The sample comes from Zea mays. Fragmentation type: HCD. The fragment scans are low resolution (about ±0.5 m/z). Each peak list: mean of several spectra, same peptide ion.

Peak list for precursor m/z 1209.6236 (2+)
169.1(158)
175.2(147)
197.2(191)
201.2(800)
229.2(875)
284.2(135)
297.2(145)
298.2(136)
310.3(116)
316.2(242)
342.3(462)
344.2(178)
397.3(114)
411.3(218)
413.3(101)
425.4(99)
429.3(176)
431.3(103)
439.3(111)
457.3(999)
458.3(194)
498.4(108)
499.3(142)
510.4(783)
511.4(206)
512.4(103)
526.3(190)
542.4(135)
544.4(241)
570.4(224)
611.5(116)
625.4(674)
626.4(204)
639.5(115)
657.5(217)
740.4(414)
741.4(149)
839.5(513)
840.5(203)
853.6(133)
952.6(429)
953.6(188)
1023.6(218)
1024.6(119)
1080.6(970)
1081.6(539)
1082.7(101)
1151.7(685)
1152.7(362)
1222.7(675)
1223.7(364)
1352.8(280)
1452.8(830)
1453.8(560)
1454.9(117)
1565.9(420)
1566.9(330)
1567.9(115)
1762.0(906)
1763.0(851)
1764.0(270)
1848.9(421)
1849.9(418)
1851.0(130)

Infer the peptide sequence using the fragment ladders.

The neutral mass calculated from the precursor m/z 1209.6236 and charge 2+ is 2417.233 Da.

y series read C-terminus first; origin at water plus a proton (19.018):
y1 175.2: +156.2 = R
y? 510.4: +335.2 = a gap, left open
y? 625.4: +115.0 = D
y? 740.4: +115.0 = D
y? 839.5: +99.1 = V
y? 952.6: +113.1 = L/I
y? 1023.6: +71.0 = A
y? 1080.6: +57.0 = G
y? 1151.7: +71.1 = A
y? 1222.7: +71.0 = A
y? 1452.8: +230.1 = a gap (could be D + D, or E + T, or M + V, in either order)
y? 1565.9: +113.1 = L/I
y? 1762.0: +196.1 = a gap (could be P + V, in either order)
y? 1848.9: +86.9 = S
Remainder from the last y ion to MH+: 569.3 = a gap, left open

b fragments, read from the N-terminus, starting with one proton (1.007):
b2 229.2: +228.2 = a gap (could be D + L/I, or E + V, or M + P, or N + N, in either order)
b3 342.3: +113.1 = L/I
b4 457.3: +115.0 = D
b5 570.4: +113.1 = L/I
b6 657.5: +87.1 = S
b8 853.6: +196.1 = a gap (could be P + V, in either order)

So far the sequence reads [228.2 Da]LDLS[196.1 Da]L[230.1 Da]AAGALVDD[335.2 Da]R, with masses in place of the unread parts. Any L could be I.

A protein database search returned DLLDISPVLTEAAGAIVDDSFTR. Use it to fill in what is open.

Gap 228.2 -> DL (228.111)
Gap 196.1 -> PV (196.121)
Gap 230.1 -> TE (230.090)
Gap 335.2 -> SFT (335.148)
Calculated mass 2417.233 Da; observed 2417.233 Da.

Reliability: confident, 99%
Ion assignments:
175.2: y1
201.2: a2
229.2: b2
342.3: b3
429.3: a4
439.3: b4-H2O
457.3: b4
458.3: b4 13C
510.4: y4
511.4: y4 13C
542.4: a5
570.4: b5
625.4: y5
626.4: y5 13C
639.5: b6-H2O
657.5: b6
740.4: y6
741.4: y6 13C
839.5: y7
840.5: y7 13C
853.6: b8
952.6: y8
953.6: y8 13C
1023.6: y9
1024.6: y9 13C
1080.6: y10
1081.6: y10 13C
1151.7: y11
1152.7: y11 13C
1222.7: y12
1223.7: y12 13C
1452.8: y14
1453.8: y14 13C
1565.9: y15
1566.9: y15 13C
1762.0: y17
1763.0: y17 13C
1848.9: y18
1849.9: y18 13C